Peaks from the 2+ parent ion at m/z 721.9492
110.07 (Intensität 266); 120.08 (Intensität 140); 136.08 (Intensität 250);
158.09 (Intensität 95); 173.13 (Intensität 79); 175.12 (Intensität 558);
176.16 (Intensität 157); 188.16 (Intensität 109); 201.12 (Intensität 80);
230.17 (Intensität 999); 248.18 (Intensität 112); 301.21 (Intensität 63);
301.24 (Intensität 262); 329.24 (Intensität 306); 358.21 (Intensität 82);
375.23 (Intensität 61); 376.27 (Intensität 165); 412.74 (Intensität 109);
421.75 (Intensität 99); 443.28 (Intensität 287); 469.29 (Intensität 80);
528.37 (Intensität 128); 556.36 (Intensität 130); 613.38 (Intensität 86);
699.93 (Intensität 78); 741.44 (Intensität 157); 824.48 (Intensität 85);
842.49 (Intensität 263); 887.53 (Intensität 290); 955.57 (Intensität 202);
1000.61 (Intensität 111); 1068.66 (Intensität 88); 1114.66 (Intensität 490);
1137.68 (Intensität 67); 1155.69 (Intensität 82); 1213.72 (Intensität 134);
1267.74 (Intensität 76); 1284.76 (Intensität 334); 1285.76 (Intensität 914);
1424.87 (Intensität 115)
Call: [+229.1629]-VNIGQTIISIR (99%)
Modified residues: a TMT 6/10/11-plex tag on the N-terminus | Chemical formula: C61[13C]4H116N17[15N]O18 | Mass error: +1.3 ppm | Explained intensity: 62% | Backbone bonds with an ion: 10 of 10 | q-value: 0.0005 | Stretches of unproven order: none
Peak labels: y1-NH3 at 158.09, internal IS-CO at 173.13, y1 at 175.12, internal IS at 201.12, whole tag at 230.17, y5 2+ at 301.21, a1 at 301.24, b1 at 329.24, y3-NH3 at 358.21, y3 at 375.23, b2 at 443.28, a3 at 528.37, b3 at 556.36, b4 at 613.38, b5 at 741.44, b6-H2O at 824.48, b6 at 842.49, y8 at 887.53, b7 at 955.57, y9 at 1000.61, b8 at 1068.66, y10 at 1114.66, b9-H2O at 1137.68, b9 at 1155.69

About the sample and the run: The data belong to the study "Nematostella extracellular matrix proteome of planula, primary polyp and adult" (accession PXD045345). The sample derives from Nematostella vectensis. The sample: material: decellularized mesoglea (extracellular matrix). Proteolytic enzyme: trypsin. Instrument: Q Exactive.